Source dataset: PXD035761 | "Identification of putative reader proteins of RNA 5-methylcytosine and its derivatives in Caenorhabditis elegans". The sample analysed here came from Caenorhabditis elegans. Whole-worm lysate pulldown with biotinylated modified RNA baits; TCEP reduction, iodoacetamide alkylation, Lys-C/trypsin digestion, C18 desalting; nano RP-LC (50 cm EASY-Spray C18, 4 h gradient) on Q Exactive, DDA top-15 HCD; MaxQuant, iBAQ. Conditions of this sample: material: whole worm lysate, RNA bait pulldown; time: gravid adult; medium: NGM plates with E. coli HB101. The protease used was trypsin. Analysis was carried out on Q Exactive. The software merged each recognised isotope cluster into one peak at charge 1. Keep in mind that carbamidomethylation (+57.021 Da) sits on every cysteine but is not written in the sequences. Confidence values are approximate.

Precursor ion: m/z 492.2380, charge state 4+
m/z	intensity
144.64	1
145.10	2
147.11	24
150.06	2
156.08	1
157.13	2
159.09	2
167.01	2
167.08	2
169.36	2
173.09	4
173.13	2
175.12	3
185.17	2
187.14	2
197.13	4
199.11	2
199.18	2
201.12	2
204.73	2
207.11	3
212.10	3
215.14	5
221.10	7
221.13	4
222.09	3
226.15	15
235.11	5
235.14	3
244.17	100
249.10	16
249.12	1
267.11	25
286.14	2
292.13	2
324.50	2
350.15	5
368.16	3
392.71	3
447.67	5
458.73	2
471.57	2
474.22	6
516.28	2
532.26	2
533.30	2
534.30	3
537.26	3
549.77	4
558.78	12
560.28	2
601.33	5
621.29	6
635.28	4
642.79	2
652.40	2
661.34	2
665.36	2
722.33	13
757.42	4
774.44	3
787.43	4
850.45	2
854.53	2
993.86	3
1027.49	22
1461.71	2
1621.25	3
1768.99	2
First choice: EHTLLAHENAQTFDDPK, probability 99%
Precursor mass error: +0.0 ppm | Protein match: Regulator of microtubule dynamics protein 1 (sup-35, Q9XWK6) | Order taken from the database: E1-H2, L4-A6, H7-A10
Labelled peaks: 147.11 [y1]; 187.14 [internal-TL-CO]; 197.13 [internal-TL-H2O]; 215.14 [internal-TL]; 221.13 [internal-TF-CO]; 226.15 [y2-H2O]; 244.17 [y2]; 249.10 [b2-H2O]; 249.12 [internal-TF]; 267.11 [b2]; 350.15 [b3-H2O]; 368.16 [b3]; 392.71 [b7-H2O^2+]; 474.22 [y4]; 549.77 [b10-H2O^2+]; 558.78 [b10^2+]; 621.29 [y5]; 642.79 [y11-NH3^2+]; 665.36 [b6]; 722.33 [y6]; 1027.49 [b9-H2O]